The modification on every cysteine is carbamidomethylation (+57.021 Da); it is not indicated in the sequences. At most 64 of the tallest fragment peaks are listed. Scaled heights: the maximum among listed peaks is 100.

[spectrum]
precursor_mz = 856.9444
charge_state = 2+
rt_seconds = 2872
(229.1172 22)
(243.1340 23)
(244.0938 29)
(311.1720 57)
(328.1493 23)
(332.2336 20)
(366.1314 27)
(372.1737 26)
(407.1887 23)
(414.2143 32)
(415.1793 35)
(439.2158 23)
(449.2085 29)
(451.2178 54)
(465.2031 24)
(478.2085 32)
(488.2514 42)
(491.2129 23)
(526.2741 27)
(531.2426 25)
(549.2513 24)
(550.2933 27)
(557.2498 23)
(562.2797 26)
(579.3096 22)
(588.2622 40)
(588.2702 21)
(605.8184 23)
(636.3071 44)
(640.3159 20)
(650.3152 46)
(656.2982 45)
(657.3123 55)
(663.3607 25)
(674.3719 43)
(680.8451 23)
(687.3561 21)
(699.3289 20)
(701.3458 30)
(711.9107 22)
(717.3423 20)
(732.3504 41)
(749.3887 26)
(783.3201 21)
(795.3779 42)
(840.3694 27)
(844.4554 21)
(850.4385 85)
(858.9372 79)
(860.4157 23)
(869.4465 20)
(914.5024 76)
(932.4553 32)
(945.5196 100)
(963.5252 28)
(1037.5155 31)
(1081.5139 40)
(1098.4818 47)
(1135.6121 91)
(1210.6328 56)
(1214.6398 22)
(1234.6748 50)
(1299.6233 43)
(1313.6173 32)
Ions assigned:
| m/z | ion |
|---|---|
| 636.3071 | y5 |
| 749.3887 | y6 +L |
| 850.4385 | y7 +T |
| 963.5252 | y8 +L |
| 1135.6121 | y10 +TA |
| 1234.6748 | y11 +V |
| 674.3719 | y12 2+ +I |
| 366.1314 | b3 +YSD |
| 945.5196 | y8-H2O |
| 732.3504 | b7-H2O |
Interpretation: YSDIVTALTLSNYPR
Match probability: 99%
PTMs: none
Elemental formula: C77H121N19O25
Matched intensity: 24%
Cleavages seen: 7 of 14
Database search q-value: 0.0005
Order not shown by the fragments: Y1-D3, T6-A7, S11-R15

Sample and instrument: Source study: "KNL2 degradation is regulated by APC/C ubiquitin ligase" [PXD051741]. Organism of origin: Arabidopsis thaliana. Conditions of this sample: extract: IgG bead affinity purification, in-gel tryptic digest. Protein cleavage by trypsin. The experiment used maXis as its mass spectrometer.